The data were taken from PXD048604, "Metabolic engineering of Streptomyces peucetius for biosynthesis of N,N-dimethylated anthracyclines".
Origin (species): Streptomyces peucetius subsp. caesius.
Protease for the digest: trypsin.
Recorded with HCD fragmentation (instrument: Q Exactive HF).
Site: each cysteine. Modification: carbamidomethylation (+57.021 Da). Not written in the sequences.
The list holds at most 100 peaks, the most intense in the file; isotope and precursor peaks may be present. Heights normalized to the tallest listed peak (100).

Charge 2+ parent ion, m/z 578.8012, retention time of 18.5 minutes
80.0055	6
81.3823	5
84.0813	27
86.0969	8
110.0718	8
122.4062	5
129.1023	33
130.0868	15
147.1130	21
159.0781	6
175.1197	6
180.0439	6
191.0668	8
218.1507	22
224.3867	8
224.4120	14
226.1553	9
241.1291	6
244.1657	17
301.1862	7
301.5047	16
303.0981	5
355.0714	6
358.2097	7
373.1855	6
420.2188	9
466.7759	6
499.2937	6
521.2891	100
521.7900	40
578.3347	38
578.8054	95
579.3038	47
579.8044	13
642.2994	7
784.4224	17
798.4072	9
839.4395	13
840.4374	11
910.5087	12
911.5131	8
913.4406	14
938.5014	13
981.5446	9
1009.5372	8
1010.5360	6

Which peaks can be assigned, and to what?
y1 at 147.1130, y2 at 244.1657, y3 at 301.1862, y4 at 358.2097, y8 at 784.4224, y10^2 at 521.2891, b3 at 373.1855, b9 at 913.4406, y1-H2O at 129.1023, y1-NH3 at 130.0868, y2-H2O at 226.1553, precursor^2 at 578.8054, internal TG at 159.0781, Imm-K-NH3 at 84.0813, y10^2 M+1 at 521.7900, precursor^2 M+1 at 579.3038, precursor^2 M+2 at 579.8044

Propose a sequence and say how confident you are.
1. DTRPEVTGGPK (99%)

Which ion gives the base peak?
The peak at m/z 521.2891 is y10^2: the last 10 residues (TRPEVTGGPK), charge 2+.

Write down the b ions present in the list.
b3 and b9.

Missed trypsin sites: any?
No.

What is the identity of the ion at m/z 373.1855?
Ion b3 is the peak at m/z 373.1855: the first 3 residues (DTR), charge 1+.